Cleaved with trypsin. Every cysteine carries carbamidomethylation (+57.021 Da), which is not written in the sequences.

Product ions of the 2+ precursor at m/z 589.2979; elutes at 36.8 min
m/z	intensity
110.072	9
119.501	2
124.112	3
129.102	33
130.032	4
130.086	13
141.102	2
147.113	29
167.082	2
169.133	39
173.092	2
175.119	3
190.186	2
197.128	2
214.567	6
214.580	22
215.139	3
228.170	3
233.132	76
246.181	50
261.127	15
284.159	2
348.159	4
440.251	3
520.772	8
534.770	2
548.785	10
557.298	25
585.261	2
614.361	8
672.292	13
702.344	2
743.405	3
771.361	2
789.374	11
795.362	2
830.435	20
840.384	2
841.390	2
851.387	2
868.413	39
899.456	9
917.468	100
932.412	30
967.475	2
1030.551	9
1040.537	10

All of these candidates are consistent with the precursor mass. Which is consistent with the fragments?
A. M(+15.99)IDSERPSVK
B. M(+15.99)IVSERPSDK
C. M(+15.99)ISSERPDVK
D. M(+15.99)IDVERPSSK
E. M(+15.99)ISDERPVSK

The answer is C. Ion types: b and y; matched: 6 for A, 4 for B, 10 for C, 4 for D and 6 for E.

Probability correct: 0.99
Peaks accounted for: 129.10 y1-H2O, 130.09 y1-NH3, 147.11 y1, 197.13 b2-CH4SO, 228.17 y2-H2O, 233.13 a2, 246.18 y2, 261.13 b2, 284.16 b3-CH4SO, 348.16 b3, 440.25 y4-H2O, 557.30 precursor-CH4SO++, 614.36 y5, 743.41 y6, 830.44 y7, 868.41 b8-CH4SO, 899.46 y8-H2O, 917.47 y8, 932.41 b8, 1030.55 y9